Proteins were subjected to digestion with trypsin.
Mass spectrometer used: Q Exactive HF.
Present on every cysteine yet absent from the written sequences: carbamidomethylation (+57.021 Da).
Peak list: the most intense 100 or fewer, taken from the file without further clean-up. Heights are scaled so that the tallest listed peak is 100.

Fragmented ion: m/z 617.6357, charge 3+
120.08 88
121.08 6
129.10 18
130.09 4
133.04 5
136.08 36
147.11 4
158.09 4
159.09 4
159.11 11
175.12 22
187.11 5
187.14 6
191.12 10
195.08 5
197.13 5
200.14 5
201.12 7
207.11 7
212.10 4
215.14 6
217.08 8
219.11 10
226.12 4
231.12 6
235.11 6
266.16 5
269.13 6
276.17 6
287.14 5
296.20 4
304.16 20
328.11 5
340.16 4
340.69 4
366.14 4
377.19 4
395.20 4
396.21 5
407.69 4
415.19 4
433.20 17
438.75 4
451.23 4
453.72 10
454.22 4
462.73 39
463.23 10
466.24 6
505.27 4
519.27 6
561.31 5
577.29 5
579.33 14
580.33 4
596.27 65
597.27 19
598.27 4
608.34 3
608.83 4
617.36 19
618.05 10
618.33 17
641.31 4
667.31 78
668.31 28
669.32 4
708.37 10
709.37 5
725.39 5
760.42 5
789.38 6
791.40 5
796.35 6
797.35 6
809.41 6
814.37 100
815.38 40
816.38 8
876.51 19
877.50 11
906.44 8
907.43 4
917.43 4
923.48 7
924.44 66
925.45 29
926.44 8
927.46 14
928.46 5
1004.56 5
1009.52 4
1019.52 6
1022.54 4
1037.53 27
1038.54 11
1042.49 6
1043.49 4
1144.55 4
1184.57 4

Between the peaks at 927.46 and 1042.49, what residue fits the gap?
The two peaks differ by 115.03; this matches aspartate (D), residue mass 115.03.

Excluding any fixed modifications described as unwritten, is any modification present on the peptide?
No modification to report.

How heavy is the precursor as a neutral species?
From (m/z − 1.00728) × 3 we get 1849.885 Da.

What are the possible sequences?
KHEAIETDIFAYEER [secure]

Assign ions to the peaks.
120.08 imm(F)
121.08 imm(F) isotope
136.08 imm(Y)
158.09 y1-17
175.12 y1
191.12 int. FA-28
207.11 int. AY-28
217.08 int. TD
219.11 int. FA
235.11 int. AY
266.16 b2
287.14 y2-17
304.16 y2
377.19 b3-18
395.20 b3
396.21 b7-18^2+
407.69 y6^2+
415.19 y3-18
433.20 y3
453.72 b8-18^2+
462.73 b8^2+
463.23 b8^2+ isotope
466.24 b4
519.27 b9^2+
561.31 b5-18
579.33 b5
580.33 b5 isotope
596.27 y4
597.27 y4 isotope
598.27 y4 2nd isotope
667.31 y5
668.31 y5 isotope
708.37 b6
709.37 b6 isotope
797.35 y6-17
809.41 b7
814.37 y6
815.38 y6 isotope
816.38 y6 2nd isotope
906.44 b8-18
907.43 b8-18 isotope
924.44 b8
925.45 b8 isotope
927.46 y7
928.46 y7 isotope
1019.52 b9-18
1037.53 b9
1038.54 b9 isotope
1042.49 y8

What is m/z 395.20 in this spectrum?
The peak at m/z 395.20 belongs to b3, i.e. the first 3 residues (KHE), charge 1+.

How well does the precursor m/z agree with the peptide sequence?
Error in ppm: +0.3 (calculated m/z 617.6355).

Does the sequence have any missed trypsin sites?
Yes; the enzyme missed 1, after K1.